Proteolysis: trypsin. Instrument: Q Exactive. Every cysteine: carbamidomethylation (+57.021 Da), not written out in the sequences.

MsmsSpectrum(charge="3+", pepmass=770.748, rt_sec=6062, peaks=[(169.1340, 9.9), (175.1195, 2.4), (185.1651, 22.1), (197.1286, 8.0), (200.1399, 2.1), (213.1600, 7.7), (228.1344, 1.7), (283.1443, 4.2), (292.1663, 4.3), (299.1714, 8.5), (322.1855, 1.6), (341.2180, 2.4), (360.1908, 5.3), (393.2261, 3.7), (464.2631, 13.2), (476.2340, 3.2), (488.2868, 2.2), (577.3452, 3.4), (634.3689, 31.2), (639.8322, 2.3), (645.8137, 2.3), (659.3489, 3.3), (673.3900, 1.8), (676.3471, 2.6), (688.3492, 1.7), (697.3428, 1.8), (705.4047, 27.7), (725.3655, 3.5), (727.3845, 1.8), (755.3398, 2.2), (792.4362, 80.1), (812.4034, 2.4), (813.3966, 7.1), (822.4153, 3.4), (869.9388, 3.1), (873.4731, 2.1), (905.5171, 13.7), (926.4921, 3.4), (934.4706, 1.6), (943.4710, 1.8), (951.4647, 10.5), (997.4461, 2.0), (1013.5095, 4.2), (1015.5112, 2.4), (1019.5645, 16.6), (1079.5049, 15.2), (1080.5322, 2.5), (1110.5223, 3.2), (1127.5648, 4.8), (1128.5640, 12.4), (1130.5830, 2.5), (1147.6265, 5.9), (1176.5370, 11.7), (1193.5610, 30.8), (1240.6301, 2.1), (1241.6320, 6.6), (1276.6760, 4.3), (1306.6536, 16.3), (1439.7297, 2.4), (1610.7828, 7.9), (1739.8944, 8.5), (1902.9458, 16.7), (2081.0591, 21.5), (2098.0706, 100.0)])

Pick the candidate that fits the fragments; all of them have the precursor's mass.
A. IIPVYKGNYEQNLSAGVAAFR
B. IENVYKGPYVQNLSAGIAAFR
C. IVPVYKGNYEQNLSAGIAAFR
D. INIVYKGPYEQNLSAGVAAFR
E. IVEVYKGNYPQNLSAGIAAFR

Candidate C: IVPVYKGNYEQNLSAGIAAFR.

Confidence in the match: 0.99
Fragment assignments:
VP-CO internal	169.1340
y1	175.1195
a2	185.1651
VP internal	197.1286
NL-CO internal	200.1399
b2	213.1600
NL internal	228.1344
YK internal	292.1663
y2	322.1855
PVY internal	360.1908
y3	393.2261
y4	464.2631
PVYK internal	488.2868
y5	577.3452
y6	634.3689
PVYKGN internal	659.3489
y7	705.4047
y8	792.4362
y16^2	869.9388
y9	905.5171
y10	1019.5645
y11-NH3	1130.5830
y11	1147.6265
y12	1276.6760
y13	1439.7297
y15	1610.7828
y19-NH3	2081.0591
y19	2098.0706